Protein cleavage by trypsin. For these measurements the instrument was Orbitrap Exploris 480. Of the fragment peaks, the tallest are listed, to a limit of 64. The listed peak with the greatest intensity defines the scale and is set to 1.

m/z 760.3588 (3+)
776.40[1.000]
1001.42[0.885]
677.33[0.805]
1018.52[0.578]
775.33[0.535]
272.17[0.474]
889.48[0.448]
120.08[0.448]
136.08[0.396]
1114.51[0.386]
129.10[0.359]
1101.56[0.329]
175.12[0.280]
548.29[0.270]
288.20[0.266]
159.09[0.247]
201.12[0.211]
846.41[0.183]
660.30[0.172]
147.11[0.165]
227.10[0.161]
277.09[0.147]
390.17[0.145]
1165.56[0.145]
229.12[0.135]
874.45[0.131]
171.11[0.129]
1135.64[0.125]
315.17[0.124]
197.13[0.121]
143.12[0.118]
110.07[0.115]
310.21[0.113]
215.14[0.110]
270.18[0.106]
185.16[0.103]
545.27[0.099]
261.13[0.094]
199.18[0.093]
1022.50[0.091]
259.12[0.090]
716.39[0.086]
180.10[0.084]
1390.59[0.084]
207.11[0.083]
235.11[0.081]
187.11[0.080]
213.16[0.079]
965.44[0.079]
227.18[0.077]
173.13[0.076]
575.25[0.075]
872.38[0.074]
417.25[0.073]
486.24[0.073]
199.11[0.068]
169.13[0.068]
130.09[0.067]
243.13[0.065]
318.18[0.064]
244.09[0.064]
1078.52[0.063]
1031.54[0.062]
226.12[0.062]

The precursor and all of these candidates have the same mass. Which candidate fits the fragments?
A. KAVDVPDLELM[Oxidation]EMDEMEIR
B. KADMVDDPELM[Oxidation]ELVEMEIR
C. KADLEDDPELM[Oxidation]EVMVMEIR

Answer: B
Matched b and y ions: 5 for A, 17 for B and 5 for C.

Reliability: 0.99
Labelled peaks:
175.12 y1
185.16 internal LV-CO
199.11 internal PE-CO
201.12 internal VE-CO
213.16 internal LV
215.14 internal EL-CO
227.10 internal PE
229.12 internal VE
243.13 internal EL
261.13 internal LM[Oxidation]
277.09 internal M[Oxidation]E
288.20 y2
315.17 b3
390.17 internal ELM[Oxidation]
417.25 y3
545.27 b5
548.29 y4
660.30 b6
677.33 y5
775.33 b7
776.40 y6
872.38 b8
889.48 y7
1001.42 b9
1018.52 y8
1101.56 y9-CH4SO
1114.51 b10
1165.56 y9
1390.59 b12